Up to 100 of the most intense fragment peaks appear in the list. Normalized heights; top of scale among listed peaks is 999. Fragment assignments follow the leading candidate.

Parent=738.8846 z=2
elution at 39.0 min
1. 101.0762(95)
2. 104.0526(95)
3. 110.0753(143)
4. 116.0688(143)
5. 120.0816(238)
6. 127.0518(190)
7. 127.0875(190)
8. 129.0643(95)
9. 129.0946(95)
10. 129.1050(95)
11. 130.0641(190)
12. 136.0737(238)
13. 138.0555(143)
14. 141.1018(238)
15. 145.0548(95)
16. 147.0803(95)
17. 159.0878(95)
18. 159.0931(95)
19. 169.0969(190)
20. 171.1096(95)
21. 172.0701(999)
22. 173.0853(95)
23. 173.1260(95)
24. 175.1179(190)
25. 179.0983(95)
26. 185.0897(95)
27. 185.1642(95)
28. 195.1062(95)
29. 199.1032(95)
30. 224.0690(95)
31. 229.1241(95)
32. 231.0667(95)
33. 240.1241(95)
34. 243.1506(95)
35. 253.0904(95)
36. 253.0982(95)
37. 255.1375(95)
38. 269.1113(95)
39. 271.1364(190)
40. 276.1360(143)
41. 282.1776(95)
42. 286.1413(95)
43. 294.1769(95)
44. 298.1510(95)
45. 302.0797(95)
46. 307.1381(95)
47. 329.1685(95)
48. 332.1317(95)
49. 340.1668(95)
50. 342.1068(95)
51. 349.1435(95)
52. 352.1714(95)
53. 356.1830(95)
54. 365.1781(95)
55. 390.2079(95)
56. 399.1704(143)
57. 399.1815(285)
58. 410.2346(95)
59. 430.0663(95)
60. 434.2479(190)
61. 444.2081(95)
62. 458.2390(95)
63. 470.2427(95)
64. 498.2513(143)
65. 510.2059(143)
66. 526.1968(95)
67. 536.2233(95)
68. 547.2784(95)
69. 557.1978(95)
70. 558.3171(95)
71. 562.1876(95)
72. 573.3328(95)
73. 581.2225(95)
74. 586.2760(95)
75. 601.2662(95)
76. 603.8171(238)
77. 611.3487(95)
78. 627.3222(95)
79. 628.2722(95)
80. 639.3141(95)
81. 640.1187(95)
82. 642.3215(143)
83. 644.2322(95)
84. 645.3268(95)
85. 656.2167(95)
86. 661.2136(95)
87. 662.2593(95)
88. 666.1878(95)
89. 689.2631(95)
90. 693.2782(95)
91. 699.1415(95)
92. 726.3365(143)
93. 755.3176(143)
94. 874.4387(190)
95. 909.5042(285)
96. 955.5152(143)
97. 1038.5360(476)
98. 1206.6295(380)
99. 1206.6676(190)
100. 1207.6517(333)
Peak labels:
172.0701 b2
1038.5360 y9
1206.6295 y11
399.1815 int(PAET)
909.5042 y8
120.0816 imm. F
603.8171 y11^2
271.1364 b3
498.2513 int(PAETV)
Possible peptides: {"GNVPAETVFQTVSK": "85%"}
Formula: C65H105N17O22 | Cleavages seen: 4 of 13 | Protein: HMA domain-containing protein (F8388_002567, A0A7J6FB76) | Observed mass: 1475.755 Da | Order not shown by the fragments: G1-N2, P4-A5, T7-K14

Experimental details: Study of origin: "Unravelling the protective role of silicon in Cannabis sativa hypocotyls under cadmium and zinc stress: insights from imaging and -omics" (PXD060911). Organism of origin: Cannabis sativa. The study asks how cadmium and zinc stress affect bast fibre formation in young hemp hypocotyls, and whether silicon protects against them. Plants were grown as control, silicon alone, cadmium, cadmium plus silicon, zinc, and zinc plus silicon, with 4 biological replicates each. Hypocotyl cell wall proteins were extracted in fractions and analysed by proteomics alongside microscopy. Conditions of this sample: material: hypocotyl; treatment: cadmium + silicon. The proteins were cleaved with trypsin. Measured on TripleTOF 6600 (CID).